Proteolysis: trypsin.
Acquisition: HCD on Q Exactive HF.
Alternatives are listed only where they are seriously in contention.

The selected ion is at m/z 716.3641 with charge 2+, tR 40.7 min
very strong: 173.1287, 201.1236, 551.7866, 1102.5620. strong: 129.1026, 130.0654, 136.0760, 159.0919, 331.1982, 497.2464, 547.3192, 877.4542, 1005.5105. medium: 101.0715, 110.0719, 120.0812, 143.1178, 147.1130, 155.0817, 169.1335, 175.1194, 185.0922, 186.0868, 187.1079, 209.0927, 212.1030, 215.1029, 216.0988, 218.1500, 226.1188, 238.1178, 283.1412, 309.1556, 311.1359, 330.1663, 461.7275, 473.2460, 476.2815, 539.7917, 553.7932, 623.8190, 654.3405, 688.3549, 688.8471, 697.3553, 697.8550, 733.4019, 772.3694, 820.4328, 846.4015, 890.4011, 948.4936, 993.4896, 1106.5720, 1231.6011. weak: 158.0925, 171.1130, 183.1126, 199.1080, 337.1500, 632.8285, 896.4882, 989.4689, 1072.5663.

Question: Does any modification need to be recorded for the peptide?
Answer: None to report.

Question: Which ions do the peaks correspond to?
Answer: 175.1194 -> y1 | 476.2815 -> y4 | 547.3192 -> y5 | 733.4019 -> y6 | 820.4328 -> y7 | 877.4542 -> y8 | 948.4936 -> y9 | 1005.5105 -> y10 | 1102.5620 -> y11 | 551.7866 -> y11 2+ | 1231.6011 -> y12 | 201.1236 -> b2 | 330.1663 -> b3 | 158.0925 -> y1-NH3 | 183.1126 -> b2-H2O | 173.1287 -> a2 | 155.0817 -> int PG | 186.0868 -> int GAG | 216.0988 -> int AGS | 226.1188 -> int PGA | 283.1412 -> int PGAG | 159.0919 -> imm W

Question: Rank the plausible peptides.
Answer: TVEPGAGSWASTLR - 99%

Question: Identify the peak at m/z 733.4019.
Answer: The peak at m/z 733.4019 comes from y6, that is, the last 6 residues (WASTLR), charge 1+.

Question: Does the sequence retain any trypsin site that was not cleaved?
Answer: None were missed.